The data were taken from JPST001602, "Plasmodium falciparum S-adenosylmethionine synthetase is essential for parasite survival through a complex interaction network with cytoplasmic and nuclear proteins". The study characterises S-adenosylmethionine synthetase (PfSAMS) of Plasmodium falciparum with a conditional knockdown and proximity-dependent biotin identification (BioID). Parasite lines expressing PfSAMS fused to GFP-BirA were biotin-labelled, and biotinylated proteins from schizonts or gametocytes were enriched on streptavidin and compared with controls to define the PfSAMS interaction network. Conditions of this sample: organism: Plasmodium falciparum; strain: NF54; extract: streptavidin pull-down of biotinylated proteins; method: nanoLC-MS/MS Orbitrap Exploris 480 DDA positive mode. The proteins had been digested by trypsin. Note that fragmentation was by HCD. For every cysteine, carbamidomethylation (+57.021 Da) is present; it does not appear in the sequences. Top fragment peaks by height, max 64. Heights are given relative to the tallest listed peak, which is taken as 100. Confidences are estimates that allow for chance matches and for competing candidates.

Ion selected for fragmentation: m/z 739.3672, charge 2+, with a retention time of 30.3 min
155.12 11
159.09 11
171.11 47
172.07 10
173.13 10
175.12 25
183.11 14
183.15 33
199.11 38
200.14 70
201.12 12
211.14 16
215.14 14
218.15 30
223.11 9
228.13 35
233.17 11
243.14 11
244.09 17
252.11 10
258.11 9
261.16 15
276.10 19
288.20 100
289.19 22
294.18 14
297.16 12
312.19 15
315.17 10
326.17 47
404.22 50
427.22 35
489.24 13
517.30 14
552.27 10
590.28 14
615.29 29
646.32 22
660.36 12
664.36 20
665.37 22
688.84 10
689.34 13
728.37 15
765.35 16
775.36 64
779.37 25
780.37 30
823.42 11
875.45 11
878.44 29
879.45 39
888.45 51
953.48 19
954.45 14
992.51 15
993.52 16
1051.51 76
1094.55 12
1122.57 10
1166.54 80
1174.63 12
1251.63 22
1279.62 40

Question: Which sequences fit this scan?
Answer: TPLDYIENEDIR 0.99

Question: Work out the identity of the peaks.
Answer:
171.11,a2
175.12,y1
183.15,int. PL-CO
199.11,b2
211.14,int. PL
215.14,int. IE-CO
243.14,int. IE
244.09,int. EN
288.20,y2
294.18,b3-H2O
312.19,b3
326.17,int. PLD
427.22,b4
489.24,int. PLDY
590.28,b5
646.32,y5
688.84,y11++
689.34,y11++ 13C
775.36,y6
888.45,y7
1051.51,y8
1166.54,y9
1279.62,y10

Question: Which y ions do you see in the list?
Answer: y1, y2, y5, y6, y7, y8, y9, y10 and y11.

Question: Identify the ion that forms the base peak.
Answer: The annotation at m/z 288.20 is y2, which stands for the last 2 residues (IR), charge 1+.